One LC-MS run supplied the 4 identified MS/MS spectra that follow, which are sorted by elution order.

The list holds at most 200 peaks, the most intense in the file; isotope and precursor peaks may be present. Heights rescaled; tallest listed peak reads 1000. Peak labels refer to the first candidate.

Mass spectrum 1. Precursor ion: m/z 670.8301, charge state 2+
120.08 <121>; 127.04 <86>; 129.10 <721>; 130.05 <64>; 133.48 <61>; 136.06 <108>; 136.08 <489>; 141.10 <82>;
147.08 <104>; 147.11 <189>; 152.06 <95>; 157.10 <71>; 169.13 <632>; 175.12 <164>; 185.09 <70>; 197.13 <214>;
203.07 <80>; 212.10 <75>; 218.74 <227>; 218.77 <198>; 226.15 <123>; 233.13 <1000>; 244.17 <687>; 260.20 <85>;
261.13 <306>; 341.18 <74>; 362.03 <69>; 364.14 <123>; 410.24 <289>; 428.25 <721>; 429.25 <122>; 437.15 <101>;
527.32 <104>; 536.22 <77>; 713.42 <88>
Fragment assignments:
147.11 y(1)
244.17 y(2)
428.25 y(4)
527.32 y(5)
713.42 y(7)
261.13 b(2)
364.14 b(3)
129.10 y(1)-H2O
226.15 y(2)-H2O
410.24 y(4)-H2O
197.13 b(2)-CH4SO
233.13 a(2)
157.10 int(PS-CO)
185.09 int(PS)
136.08 imm Y
429.25 y(4) iso1
Rank 1: M[+15.9949]LCTYSVVPSPK (prob. 90%)

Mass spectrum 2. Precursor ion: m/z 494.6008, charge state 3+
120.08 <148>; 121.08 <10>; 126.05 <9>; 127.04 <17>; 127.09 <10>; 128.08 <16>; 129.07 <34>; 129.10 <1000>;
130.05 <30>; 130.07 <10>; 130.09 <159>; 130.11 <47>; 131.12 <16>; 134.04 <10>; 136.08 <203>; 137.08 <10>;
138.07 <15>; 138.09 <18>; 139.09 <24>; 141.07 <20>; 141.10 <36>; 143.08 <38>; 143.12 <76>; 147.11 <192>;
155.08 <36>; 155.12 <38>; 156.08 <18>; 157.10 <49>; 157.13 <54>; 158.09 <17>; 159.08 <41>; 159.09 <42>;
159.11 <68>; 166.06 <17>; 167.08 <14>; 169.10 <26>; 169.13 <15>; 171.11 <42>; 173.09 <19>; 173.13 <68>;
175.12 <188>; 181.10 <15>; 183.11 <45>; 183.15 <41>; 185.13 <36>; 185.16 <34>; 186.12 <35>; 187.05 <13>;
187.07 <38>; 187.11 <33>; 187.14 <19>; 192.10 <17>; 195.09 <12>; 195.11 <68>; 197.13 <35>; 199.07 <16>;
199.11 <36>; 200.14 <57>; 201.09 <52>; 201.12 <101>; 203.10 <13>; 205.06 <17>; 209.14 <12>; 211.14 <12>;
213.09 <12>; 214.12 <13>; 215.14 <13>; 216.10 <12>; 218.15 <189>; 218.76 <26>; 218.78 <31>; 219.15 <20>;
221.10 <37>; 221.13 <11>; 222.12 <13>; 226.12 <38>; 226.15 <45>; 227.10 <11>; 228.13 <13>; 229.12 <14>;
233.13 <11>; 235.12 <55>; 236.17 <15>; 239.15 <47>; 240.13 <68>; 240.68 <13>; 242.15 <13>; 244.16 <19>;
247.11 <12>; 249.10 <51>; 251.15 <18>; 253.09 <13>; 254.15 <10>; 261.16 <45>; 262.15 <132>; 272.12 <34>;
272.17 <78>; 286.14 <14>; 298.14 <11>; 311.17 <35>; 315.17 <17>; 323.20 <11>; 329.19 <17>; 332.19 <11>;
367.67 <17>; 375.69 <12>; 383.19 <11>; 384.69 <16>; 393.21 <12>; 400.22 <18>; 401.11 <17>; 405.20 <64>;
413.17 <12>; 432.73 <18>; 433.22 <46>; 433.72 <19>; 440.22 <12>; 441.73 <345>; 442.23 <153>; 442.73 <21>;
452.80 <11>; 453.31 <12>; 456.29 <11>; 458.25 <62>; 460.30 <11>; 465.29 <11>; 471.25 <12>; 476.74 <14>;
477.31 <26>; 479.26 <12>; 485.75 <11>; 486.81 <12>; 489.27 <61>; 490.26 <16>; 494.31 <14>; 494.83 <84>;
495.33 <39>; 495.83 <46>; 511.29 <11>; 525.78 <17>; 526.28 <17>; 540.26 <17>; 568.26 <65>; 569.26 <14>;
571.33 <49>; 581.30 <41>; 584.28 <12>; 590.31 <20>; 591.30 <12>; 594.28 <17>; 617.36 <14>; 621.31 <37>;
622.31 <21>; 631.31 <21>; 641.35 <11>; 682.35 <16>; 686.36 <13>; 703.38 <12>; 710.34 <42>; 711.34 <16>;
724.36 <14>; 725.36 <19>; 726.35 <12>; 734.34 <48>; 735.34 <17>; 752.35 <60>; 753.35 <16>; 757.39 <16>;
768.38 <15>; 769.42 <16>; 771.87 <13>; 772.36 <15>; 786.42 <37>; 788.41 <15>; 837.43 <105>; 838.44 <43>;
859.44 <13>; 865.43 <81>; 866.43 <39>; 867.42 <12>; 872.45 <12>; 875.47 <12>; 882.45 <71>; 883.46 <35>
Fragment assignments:
147.11 y(1)
218.15 y(2)
489.27 y(5)
617.36 y(6)
249.10 b(2)
405.20 b(3)
203.10 b(3)++
568.26 b(4)
752.35 b(6)
865.43 b(7)
433.22 b(7)++
525.78 b(9)++
129.10 y(1)-H2O
130.09 y(1)-NH3
200.14 y(2)-H2O
201.12 y(2)-NH3
315.17 y(3)-H2O
471.25 y(5)-H2O
734.34 b(6)-H2O
367.67 b(6)-H2O++
221.10 a(2)
724.36 a(6)
837.43 a(7)
272.12 int(GVD)
286.14 int(VDA)
400.22 int(KGVD)
136.08 imm Y
137.08 imm Y iso1
219.15 y(2) iso1
433.72 b(7)++ iso1
526.28 b(9)++ iso1
569.26 b(4) iso1
735.34 b(6)-H2O iso1
753.35 b(6) iso1
838.44 a(7) iso1
866.43 b(7) iso1
Rank 1: [-17.0265]-QHRYPSLKGVDAK (prob. 99%)
Precursor error: +1.3 ppm
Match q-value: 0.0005

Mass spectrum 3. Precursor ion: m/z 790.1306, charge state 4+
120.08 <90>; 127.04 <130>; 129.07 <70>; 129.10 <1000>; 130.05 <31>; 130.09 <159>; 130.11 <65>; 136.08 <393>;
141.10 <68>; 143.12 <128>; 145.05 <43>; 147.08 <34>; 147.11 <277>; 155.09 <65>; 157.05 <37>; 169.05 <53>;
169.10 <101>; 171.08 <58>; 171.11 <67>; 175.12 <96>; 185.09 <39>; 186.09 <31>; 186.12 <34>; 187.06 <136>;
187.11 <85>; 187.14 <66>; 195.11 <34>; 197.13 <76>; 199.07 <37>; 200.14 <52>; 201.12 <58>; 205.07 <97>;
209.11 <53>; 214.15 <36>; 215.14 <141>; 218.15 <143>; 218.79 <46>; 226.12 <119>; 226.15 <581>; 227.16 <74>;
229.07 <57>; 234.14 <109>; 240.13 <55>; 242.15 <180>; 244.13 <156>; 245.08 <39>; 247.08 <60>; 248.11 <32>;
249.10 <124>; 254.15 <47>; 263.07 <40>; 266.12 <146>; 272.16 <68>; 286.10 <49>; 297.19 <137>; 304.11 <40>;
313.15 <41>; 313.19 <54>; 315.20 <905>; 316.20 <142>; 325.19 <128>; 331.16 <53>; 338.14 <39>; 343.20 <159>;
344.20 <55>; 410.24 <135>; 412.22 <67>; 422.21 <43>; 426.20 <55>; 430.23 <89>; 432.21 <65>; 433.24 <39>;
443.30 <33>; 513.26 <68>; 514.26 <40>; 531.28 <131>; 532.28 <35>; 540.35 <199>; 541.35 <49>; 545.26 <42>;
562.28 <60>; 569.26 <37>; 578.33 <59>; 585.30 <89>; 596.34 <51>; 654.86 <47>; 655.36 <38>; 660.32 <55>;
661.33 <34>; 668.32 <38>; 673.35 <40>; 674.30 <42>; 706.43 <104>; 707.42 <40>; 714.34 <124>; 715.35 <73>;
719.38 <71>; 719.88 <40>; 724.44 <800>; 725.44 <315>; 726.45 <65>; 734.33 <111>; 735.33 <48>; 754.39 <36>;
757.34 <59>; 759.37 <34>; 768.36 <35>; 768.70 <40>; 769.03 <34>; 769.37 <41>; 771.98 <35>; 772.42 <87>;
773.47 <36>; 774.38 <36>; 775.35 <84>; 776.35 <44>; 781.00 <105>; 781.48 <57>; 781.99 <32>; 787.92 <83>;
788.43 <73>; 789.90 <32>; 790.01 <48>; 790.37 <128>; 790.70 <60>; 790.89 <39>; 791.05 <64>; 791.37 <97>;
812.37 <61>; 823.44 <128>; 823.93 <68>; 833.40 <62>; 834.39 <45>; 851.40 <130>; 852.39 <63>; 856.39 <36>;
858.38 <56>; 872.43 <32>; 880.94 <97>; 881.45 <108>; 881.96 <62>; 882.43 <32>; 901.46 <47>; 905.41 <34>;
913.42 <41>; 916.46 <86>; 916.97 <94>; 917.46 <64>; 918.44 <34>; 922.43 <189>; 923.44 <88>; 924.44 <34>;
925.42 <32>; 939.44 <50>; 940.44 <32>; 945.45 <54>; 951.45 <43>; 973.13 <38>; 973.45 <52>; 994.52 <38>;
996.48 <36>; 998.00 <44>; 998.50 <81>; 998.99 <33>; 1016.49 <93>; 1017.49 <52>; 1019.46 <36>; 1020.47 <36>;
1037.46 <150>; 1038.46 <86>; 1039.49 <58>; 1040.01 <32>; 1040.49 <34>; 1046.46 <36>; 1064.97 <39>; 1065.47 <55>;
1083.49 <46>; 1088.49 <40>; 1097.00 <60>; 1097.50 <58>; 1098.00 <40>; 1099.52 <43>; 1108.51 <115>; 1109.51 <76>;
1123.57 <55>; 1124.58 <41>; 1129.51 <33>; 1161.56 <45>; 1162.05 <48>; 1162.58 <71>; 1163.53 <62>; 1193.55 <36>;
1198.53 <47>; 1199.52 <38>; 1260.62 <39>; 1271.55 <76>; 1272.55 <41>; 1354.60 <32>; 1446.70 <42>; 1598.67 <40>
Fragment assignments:
147.11 y(1)
218.15 y(2)
315.20 y(3)
443.30 y(4)
540.35 y(5)
724.44 y(7)
654.86 y(12)++
719.38 y(13)++
787.92 y(14)++
823.44 y(15)++
880.94 y(16)++
916.46 y(17)++
998.00 y(18)++
1193.55 y(21)++
129.07 b(2)
242.15 b(3)
343.20 b(4)
430.23 b(5)
545.26 b(6)
673.35 b(7)
772.42 b(8)
901.46 b(9)
1016.49 b(10)
1163.53 b(11)
129.10 y(1)-H2O
130.09 y(1)-NH3
200.14 y(2)-H2O
201.12 y(2)-NH3
297.19 y(3)-H2O
706.43 y(7)-H2O
872.43 y(16)-NH3++
1161.56 y(21)-CH4SO++
325.19 b(4)-H2O
412.22 b(5)-H2O
1099.52 b(11)-CH4SO
214.15 a(3)
254.15 int(GIT-H2O)
272.16 int(GIT)
286.10 int(TSD-H2O)
304.11 int(TSD)
313.15 int(SDK-H2O)
313.19 int(SPK)
331.16 int(SDK)
338.14 int(AHE)
410.24 int(PSPK)
432.21 int(TSDK)
514.26 int(IRED)
578.33 int(PSPKPA)
136.08 imm Y
130.11 y(1)-H2O iso1
316.20 y(3) iso1
541.35 y(5) iso1
655.36 y(12)++ iso1
719.88 y(13)++ iso1
725.44 y(7) iso1
726.45 y(7) iso2
881.45 y(16)++ iso1
881.96 y(16)++ iso2
998.50 y(18)++ iso1
998.99 y(18)++ iso2
1017.49 b(10) iso1
1162.05 y(21)-CH4SO++ iso1
Rank 1: AGITSDKVEDM[+15.9949]YADAHEAIREDPSPKPAK (prob. 99%)
Precursor error: -3.2 ppm
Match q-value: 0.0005
Looks chimeric with: HQGVMVGM[+15.9949]GQKDSYVGDEAQSK (3+, m/z 789.69): y(2) 234.14, b(2) 266.12, b(4) 422.21, y(4) 433.24, y(5) 562.28, y(7) 734.33, y(8) 833.40, y(10) 1083.49, y(11) 1198.53

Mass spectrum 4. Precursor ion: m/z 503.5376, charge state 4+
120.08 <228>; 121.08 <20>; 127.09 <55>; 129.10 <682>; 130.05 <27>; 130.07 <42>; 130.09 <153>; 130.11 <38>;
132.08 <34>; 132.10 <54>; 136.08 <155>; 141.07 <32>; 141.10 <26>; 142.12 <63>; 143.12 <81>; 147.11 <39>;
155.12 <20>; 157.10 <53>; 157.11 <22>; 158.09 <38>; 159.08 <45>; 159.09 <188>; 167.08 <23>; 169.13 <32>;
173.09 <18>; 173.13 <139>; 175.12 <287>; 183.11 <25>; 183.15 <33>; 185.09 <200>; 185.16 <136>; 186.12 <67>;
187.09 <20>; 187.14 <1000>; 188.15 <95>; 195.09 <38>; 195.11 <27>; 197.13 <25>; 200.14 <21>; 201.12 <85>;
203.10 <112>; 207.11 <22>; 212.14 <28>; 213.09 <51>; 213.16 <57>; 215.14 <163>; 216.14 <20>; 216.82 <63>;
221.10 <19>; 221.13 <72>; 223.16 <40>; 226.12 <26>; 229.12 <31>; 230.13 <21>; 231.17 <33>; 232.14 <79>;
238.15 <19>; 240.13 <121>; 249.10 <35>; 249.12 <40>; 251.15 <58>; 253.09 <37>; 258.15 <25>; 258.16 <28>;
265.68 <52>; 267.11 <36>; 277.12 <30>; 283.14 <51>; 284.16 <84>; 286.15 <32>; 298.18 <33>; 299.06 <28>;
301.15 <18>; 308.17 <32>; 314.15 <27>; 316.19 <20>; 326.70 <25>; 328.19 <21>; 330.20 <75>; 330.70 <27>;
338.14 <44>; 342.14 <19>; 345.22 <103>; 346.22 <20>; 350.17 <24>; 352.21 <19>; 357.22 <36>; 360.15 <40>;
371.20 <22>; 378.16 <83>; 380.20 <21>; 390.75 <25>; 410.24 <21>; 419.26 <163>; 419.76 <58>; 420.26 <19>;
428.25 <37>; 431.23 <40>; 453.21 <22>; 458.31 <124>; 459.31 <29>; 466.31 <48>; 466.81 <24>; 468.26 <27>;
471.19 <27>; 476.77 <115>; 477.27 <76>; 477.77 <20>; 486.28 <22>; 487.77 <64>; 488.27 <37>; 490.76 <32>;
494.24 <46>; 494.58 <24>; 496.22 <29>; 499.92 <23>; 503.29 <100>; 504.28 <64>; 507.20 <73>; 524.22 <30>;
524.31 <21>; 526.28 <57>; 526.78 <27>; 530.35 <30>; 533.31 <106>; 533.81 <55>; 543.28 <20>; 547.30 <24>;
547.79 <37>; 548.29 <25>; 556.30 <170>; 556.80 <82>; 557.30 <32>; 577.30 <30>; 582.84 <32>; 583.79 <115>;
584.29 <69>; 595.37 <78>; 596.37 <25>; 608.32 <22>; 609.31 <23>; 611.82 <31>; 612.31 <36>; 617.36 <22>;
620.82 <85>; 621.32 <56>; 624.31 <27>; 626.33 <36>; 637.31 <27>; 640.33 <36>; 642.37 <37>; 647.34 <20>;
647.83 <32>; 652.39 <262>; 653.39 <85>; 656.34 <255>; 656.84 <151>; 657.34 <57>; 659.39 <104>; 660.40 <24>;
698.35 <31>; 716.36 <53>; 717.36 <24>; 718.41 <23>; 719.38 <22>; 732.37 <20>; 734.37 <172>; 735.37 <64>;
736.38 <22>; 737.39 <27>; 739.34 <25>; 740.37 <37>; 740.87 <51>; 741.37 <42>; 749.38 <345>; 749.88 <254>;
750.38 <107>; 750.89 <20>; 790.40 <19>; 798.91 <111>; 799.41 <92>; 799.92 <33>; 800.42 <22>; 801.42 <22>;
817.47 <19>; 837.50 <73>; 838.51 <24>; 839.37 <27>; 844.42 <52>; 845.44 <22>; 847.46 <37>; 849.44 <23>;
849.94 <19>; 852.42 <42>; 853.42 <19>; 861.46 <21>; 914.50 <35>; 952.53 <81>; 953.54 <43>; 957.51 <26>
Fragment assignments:
175.12 y(1)
232.14 y(2)
345.22 y(3)
458.31 y(4)
595.37 y(5)
298.18 y(5)++
652.39 y(6)
326.70 y(6)++
390.75 y(7)++
837.50 y(8)
419.26 y(8)++
952.53 y(9)
476.77 y(9)++
533.31 y(10)++
582.84 y(11)++
130.05 b(1)
378.16 b(3)
507.20 b(4)
734.37 b(6)
847.46 b(7)
556.30 b(15)+++
157.11 y(1)-H2O
158.09 y(1)-NH3
468.26 y(9)-NH3++
524.31 y(10)-H2O++
213.09 b(2)-H2O
360.15 b(3)-H2O
716.36 b(6)-H2O
203.10 a(2)
350.17 a(3)
301.15 int(DGK)
308.17 int(GHL)
357.22 int(EKV)
504.28 int(FEKV)
120.08 imm F
121.08 imm F iso1
346.22 y(3) iso1
419.76 y(8)++ iso1
420.26 y(8)++ iso2
477.27 y(9)++ iso1
477.77 y(9)++ iso2
533.81 y(10)++ iso1
653.39 y(6) iso1
717.36 b(6)-H2O iso1
735.37 b(6) iso1
736.38 b(6) iso2
838.51 y(8) iso1
953.54 y(9) iso1
Rank 1: [+42.0106]-STFEKVIVIDGKGHLLGR (prob. 99%)
Precursor error: -2.4 ppm
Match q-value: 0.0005
Looks chimeric with: TLTTVWAEHLSDEAKRR (4+, m/z 504.02): b(2) 215.14, b(3) 316.19, y(3) 459.31, y(4) 530.35, y(5) 659.39, y(7) 861.46

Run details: For digestion, trypsin was used. Instrument used: Q Exactive. Fragmentation used: HCD.